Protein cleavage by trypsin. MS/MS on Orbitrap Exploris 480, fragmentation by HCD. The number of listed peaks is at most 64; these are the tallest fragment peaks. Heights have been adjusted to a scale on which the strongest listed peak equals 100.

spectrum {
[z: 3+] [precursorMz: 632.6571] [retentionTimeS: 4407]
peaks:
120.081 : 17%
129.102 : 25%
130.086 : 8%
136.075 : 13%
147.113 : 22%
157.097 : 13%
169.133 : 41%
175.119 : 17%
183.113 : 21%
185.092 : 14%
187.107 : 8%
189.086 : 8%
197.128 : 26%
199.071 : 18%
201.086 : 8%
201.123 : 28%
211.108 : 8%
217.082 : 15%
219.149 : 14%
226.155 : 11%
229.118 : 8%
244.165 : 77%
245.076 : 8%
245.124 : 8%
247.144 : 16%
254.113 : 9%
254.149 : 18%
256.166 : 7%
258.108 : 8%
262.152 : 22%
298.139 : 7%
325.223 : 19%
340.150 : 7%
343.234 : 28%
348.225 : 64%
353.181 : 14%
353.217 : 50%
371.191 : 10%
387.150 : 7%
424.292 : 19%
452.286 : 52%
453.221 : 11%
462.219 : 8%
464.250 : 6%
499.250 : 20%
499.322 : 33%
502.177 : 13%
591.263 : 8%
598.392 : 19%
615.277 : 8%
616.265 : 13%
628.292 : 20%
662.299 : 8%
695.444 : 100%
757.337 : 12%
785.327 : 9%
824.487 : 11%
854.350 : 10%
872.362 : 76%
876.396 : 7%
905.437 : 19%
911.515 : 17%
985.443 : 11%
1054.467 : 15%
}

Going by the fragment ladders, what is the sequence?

A neutral mass of 1894.949 Da follows from the precursor at m/z 632.6571 with charge 3+.

y ions in order from the C-terminus, measured from water plus a proton (19.018):
y1 147.113: +128.095 = K
y2 244.165: +97.052 = P
y3 343.234: +99.069 = V
y ion 499.322: +156.088 = a mass that would fit R, or G + V
y ion 598.392: +99.070 = V
y ion 695.444: +97.052 = P
y ion 824.487: +129.043 = E
y ion 911.515: +87.028 = S
What remains between the final y ion and the whole peptide (MH+)? 984.44 = an unresolved gap

Start at 1.007 (a proton) and follow the b series from the N-terminus:
b2 185.092: +184.085 = a mass that would fit P + S
b ion 371.191: +186.099 = a mass that would fit W, or S + V
b ion 499.250: +128.059 = Q
b ion 628.292: +129.042 = E
b ion 757.337: +129.045 = E
b ion 872.362: +115.025 = D
b ion 985.443: +113.081 = L/I

Sequence with mass gaps: (184.085 Da)(186.099 Da)QEEDLSEPV(156.088 Da)VPK. Mass does not tell L from I, so L stands for either.

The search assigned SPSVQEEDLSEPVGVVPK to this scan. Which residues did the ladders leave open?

The gap of 184.085 is SP, calculated 184.085.
The gap of 186.099 is SV, calculated 186.100.
The gap of 156.088 is GV, calculated 156.090.
Whole peptide: calculated 1894.952 Da, measured 1894.949.

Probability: 99%
Assignments: 129.102: y1-H2O, 130.086: y1-NH3, 147.113: y1, 157.097: a2, 169.133: internal PV-CO, 183.113: internal LS-H2O, 185.092: b2, 187.107: internal SV, 189.086: internal SE-CO, 197.128: internal PV, 199.071: internal SE-H2O, 201.123: internal LS, 217.082: internal SE, 226.155: y2-H2O, 229.118: internal DL, 244.165: y2, 245.076: internal ED, 254.113: b3-H2O, 254.149: internal PVG, 256.166: internal VGV, 258.108: internal QE, 325.223: y3-H2O, 343.234: y3, 348.225: y7++, 353.181: b4-H2O, 353.217: internal PVGV, 371.191: b4, 387.150: internal QEE, 424.292: y4-H2O, 452.286: internal PVGVV, 499.250: b5, 499.322: y5, 502.177: internal QEED, 598.392: y6, 628.292: b6, 695.444: y7, 757.337: b7, 824.487: y8, 854.350: b8-H2O, 872.362: b8, 911.515: y9, 985.443: b9, 1054.467: b10-H2O